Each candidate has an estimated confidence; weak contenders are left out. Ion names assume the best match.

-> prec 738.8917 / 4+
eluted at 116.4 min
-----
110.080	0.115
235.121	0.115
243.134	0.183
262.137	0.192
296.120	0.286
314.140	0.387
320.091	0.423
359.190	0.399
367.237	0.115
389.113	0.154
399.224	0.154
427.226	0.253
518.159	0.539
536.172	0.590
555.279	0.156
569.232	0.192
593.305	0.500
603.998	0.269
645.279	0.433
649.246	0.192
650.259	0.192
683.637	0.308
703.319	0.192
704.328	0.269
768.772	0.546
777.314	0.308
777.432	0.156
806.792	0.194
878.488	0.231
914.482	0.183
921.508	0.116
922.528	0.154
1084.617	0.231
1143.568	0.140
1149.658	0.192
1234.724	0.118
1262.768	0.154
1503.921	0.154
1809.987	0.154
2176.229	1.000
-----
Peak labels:
y2: 262.14
y3: 359.19
y5: 593.31
y7: 777.43
y8: 914.48
y17: 1809.99
y17^3+: 604.00
y20: 2176.23
y21^3+: 768.77
y24^3+: 878.49
b3: 320.09
b5: 536.17
b6: 649.25
b7: 777.31
b10: 1143.57
b4-H2O: 389.11
b5-H2O: 518.16
internal PH: 235.12
internal EI: 243.13
internal PSEIQ: 555.28
Interpretation: C[+47.9847]APSEIQPLRPELSLSVGIHAIPHPDK
Match probability: 35%
Could also be: none close

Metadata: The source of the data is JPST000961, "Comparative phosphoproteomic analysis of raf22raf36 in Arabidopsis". Sample: Arabidopsis thaliana. Digestion protease: trypsin. These spectra were measured on TripleTOF 5600.